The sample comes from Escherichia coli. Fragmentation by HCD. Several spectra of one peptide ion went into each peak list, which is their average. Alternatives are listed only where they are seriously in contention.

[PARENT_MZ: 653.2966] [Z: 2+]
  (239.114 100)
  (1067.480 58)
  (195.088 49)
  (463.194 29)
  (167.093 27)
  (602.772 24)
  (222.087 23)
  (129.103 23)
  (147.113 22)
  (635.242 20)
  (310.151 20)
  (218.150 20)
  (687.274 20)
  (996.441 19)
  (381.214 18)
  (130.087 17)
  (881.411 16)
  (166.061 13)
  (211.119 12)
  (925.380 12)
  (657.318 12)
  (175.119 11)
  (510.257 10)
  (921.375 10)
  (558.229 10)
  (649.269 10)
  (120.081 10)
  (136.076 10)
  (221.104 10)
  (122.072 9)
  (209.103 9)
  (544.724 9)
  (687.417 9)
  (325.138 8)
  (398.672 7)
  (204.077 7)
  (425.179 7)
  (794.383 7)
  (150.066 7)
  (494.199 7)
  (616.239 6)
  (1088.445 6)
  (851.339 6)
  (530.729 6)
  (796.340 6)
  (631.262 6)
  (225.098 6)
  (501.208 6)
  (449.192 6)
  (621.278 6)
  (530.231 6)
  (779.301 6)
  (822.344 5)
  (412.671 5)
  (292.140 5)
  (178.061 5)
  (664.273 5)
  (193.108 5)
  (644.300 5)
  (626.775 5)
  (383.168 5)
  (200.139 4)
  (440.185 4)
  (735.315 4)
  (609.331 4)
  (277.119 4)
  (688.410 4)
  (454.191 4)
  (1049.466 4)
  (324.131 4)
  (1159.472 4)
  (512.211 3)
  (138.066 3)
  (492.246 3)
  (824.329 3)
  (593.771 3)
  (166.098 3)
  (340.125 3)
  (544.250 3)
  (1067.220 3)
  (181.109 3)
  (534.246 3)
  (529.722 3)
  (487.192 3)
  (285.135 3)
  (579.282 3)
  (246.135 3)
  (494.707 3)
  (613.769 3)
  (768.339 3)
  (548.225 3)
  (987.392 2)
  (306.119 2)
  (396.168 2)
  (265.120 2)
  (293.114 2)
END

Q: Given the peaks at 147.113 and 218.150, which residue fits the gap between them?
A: The gap is 71.037, which matches alanine (A), residue mass 71.037.

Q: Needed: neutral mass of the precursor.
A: Computed: 1304.579 Da. Method: (m/z − 1.00728) × 2.

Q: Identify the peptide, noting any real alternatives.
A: THADSHFEYAK
Confidence: 99%
Competing matches: -

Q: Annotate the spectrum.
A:
  120.081 Imm-F
  129.103 y1-H2O
  130.087 y1-NH3
  136.076 Imm-Y
  147.113 y1
  181.109 int. HA-CO
  200.139 y2-H2O
  209.103 int. HA
  211.119 a2
  218.150 y2
  221.104 b2-H2O
  225.098 int. SH
  239.114 b2
  265.120 int. EY-CO
  277.119 int. FE
  285.135 int. HF
  292.140 b3-H2O
  293.114 int. EY
  310.151 b3
  324.131 int. HAD
  325.138 b6++
  340.125 int. DSH
  381.214 y3
  398.672 b7++
  425.179 b4
  440.185 int. FEY
  454.191 b8-H2O++
  463.194 b8++
  487.192 int. DSHF
  492.246 y4-H2O
  494.199 b5-H2O
  501.208 int. SHFE
  510.257 y4
  512.211 b5
  534.246 y9++
  544.724 b9++
  593.771 y10-H2O++
  602.772 y10++
  621.278 a6
  631.262 b6-H2O
  649.269 b6
  768.339 a7
  794.383 y6
  796.340 b7
  881.411 y7
  925.380 b8
  996.441 y8
  1049.466 y9-H2O
  1067.480 y9
  1088.445 b9
  1159.472 b10

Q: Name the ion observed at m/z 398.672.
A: Ion b7++ is the peak at m/z 398.672: the first 7 residues (THADSHF), charge 2+.

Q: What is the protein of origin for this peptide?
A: Uncharacterized oxidoreductase YhhX (yhhX, P46853), residues 73 to 83.

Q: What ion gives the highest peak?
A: At m/z 239.114 the ion is b2, which denotes the first 2 residues (TH), charge 1+.